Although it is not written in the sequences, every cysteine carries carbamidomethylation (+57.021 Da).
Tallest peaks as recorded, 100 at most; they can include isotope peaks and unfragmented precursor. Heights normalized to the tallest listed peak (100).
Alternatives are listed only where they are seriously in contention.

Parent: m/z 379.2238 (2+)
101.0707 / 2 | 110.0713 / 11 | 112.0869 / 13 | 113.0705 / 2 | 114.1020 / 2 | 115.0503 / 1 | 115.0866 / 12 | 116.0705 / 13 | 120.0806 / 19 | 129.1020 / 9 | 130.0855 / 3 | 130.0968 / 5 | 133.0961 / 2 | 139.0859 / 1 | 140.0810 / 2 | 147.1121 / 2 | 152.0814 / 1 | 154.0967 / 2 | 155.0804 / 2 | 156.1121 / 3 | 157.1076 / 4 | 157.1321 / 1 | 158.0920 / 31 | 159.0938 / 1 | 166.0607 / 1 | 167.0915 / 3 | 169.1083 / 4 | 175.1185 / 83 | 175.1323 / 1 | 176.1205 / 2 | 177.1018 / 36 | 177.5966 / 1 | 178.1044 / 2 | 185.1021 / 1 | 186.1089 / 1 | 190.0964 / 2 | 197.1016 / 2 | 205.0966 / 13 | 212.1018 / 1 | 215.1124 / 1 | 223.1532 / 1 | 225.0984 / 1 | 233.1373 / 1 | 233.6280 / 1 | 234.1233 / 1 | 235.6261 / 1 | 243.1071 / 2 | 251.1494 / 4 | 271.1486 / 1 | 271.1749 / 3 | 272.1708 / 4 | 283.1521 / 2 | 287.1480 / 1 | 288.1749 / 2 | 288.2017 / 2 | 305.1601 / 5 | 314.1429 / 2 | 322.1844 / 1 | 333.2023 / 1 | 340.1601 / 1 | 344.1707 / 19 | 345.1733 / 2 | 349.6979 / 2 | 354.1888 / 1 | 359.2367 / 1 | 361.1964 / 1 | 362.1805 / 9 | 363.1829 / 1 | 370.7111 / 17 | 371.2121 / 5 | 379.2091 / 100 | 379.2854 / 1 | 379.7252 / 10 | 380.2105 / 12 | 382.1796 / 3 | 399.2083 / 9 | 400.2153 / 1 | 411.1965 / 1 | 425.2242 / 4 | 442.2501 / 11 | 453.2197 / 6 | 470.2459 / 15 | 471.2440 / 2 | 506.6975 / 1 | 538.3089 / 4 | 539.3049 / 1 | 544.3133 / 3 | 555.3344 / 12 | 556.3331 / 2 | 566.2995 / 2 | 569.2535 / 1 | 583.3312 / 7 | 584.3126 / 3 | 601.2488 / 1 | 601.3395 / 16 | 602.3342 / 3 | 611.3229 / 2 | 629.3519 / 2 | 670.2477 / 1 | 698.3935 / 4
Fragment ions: 175.1185 is y1 | 288.2017 is y2 | 359.2367 is y3 | 544.3133 is y5 | 601.3395 is y6 | 271.1486 is b3 | 399.2083 is b4 | 470.2459 is b5 | 235.6261 is b5^2+ | 583.3312 is b6 | 157.1076 is y1-H2O | 158.0920 is y1-NH3 | 271.1749 is y2-NH3 | 584.3126 is y6-NH3 | 197.1016 is b2-NH3 | 382.1796 is b4-NH3 | 453.2197 is b5-NH3 | 566.2995 is b6-NH3 | 371.2121 is a4 | 442.2501 is a5 | 555.3344 is a6 | 370.7111 is precursor-NH3^2+ | 115.0503 is internal GG | 243.1071 is internal GGQ | 314.1429 is internal GGQA | 101.0707 is Imm-Q | 112.0869 is Imm-R-NH3 | 159.0938 is y1-NH3 isotope | 176.1205 is y1 isotope | 400.2153 is b4 isotope | 556.3331 is a6 isotope
Interpretation: RGGQALR (confident)
Calculated monoisotopic mass: 756.4355 Da
Mass error: -3.2 ppm
Share of listed intensity explained: 42%
Cleavages seen: 6 of 6
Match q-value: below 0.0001
Observed mass: 756.433 Da
Order not shown by the fragments: none

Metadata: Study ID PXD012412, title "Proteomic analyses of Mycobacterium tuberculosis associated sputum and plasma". Species in the dataset: Mycobacterium tuberculosis and Homo sapiens. Sample conditions: extract: FASP tryptic digest. Enzymatic digestion was performed using trypsin. Instrument: Q Exactive (fragmentation by HCD).